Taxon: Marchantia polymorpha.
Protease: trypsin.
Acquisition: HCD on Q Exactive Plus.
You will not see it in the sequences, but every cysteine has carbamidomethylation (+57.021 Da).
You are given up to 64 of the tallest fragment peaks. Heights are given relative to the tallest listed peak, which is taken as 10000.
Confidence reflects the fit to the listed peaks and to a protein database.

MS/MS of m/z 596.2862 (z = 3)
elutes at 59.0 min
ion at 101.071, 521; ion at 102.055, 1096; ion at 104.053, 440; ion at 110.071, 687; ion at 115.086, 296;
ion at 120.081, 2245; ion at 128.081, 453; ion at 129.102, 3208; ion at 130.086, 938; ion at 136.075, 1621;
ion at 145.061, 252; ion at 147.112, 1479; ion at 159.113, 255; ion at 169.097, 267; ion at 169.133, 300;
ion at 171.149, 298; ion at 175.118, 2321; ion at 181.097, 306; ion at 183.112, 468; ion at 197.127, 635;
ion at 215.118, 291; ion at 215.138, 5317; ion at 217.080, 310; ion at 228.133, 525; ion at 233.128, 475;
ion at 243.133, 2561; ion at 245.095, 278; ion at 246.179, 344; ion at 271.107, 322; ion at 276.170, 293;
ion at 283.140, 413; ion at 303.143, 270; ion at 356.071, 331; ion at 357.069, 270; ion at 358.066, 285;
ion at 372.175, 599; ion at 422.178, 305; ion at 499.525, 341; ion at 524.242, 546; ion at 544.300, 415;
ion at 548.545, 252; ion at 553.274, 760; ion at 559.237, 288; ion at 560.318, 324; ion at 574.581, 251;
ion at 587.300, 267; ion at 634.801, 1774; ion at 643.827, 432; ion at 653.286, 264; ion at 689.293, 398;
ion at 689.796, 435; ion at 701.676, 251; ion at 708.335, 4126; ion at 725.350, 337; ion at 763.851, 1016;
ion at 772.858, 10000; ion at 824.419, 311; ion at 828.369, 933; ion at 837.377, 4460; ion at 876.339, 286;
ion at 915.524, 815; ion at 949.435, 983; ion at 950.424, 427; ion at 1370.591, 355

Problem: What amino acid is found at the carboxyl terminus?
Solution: Arginine (R)

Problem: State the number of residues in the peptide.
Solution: A total of 14 residues.

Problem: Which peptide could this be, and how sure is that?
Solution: LEEFYRPQAEAYDR [99%]

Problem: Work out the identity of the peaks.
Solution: 101.071 [Imm-Q], 102.055 [Imm-E], 120.081 [Imm-F], 136.075 [Imm-Y], 175.118 [y(1)], 215.138 [a(2)], 243.133 [b(2)], 372.175 [b(3)], 524.242 [y(4)], 553.274 [y(9)^2], 634.801 [y(10)^2], 653.286 [y(5)], 708.335 [y(11)^2], 763.851 [y(12)-18^2], 772.858 [y(12)^2], 828.369 [y(13)-18^2], 837.377 [y(13)^2], 949.435 [y(8)]

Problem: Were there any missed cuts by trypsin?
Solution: Zero.

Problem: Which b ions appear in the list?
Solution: b2 and b3.

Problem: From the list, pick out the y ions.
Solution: y1, y4, y5, y8, y9, y10, y11, y12 and y13.

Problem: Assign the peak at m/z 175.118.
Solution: m/z 175.118 is identified as y(1), representing the last residue (R), charge 1+.